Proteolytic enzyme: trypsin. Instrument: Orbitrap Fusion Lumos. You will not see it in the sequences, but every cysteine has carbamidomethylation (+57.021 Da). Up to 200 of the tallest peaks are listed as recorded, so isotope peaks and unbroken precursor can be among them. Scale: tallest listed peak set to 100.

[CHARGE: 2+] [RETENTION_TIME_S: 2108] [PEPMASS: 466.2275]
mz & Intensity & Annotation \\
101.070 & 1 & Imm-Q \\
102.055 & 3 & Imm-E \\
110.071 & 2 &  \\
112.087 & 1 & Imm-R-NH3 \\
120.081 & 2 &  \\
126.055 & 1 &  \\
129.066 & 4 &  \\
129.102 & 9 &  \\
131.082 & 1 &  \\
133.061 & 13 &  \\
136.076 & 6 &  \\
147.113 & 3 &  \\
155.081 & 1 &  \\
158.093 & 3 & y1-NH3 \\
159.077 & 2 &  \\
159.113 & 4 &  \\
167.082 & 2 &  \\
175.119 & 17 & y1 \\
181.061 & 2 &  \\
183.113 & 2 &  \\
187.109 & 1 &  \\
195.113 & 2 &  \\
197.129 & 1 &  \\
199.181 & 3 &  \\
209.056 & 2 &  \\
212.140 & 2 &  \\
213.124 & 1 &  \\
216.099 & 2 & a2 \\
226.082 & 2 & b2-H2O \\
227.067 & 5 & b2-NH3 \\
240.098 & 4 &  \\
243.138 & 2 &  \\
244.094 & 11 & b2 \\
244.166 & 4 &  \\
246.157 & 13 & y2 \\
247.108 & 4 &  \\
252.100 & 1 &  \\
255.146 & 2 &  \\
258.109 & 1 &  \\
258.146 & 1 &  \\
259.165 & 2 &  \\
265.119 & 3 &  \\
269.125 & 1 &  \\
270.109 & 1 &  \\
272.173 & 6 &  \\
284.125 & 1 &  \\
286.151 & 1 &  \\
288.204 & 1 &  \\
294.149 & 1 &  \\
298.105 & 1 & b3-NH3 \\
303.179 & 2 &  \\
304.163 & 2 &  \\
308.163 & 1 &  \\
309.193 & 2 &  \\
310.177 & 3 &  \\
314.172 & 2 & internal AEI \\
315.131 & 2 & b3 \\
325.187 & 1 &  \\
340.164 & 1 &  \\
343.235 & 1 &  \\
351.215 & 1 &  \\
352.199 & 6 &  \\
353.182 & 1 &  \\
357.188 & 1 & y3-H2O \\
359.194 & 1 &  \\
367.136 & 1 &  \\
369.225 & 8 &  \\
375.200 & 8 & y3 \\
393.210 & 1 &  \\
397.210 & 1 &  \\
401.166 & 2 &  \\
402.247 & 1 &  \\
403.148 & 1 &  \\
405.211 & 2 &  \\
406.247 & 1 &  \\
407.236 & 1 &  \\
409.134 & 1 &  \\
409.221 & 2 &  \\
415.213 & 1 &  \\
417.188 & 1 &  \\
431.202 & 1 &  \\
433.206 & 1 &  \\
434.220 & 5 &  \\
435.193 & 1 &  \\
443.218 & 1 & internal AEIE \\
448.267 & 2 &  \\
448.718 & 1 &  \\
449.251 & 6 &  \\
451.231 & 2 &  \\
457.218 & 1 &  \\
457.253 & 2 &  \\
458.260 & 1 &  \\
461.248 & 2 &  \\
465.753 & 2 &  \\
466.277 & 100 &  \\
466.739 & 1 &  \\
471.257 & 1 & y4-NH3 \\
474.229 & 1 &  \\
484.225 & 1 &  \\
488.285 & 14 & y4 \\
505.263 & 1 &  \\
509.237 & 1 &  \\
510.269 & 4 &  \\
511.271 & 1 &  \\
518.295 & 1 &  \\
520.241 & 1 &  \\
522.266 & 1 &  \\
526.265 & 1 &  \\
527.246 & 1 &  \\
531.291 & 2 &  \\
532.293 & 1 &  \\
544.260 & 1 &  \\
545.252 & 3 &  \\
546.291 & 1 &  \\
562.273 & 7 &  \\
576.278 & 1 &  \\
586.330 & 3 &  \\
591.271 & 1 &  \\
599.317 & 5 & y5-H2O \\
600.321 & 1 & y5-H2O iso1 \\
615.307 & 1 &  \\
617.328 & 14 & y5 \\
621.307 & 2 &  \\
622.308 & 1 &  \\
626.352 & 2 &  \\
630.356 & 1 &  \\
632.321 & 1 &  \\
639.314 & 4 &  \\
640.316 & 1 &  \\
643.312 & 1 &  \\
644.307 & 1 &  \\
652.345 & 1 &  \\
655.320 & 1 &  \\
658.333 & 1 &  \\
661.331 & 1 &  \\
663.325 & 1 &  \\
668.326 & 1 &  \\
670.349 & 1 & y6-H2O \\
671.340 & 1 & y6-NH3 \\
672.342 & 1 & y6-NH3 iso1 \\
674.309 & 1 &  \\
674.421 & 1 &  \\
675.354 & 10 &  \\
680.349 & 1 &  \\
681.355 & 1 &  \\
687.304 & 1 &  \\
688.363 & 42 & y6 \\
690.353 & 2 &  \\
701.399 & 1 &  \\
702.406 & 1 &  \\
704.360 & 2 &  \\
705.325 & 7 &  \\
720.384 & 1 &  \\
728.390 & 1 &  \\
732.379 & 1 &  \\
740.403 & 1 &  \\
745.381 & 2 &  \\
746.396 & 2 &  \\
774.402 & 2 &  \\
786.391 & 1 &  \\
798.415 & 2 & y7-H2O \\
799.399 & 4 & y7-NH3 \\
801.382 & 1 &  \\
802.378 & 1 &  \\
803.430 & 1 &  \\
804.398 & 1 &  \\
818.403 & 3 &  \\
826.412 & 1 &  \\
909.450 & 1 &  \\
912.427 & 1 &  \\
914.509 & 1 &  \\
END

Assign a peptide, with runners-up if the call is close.
DQAEIEAR
Estimated confidence: 99%
Further peaks fit a co-eluting peptide: KNPADIM(ox)K (2+), giving y1 147.113, y2 294.149, y3 407.236, b5 526.265, y6 690.353, y7 804.398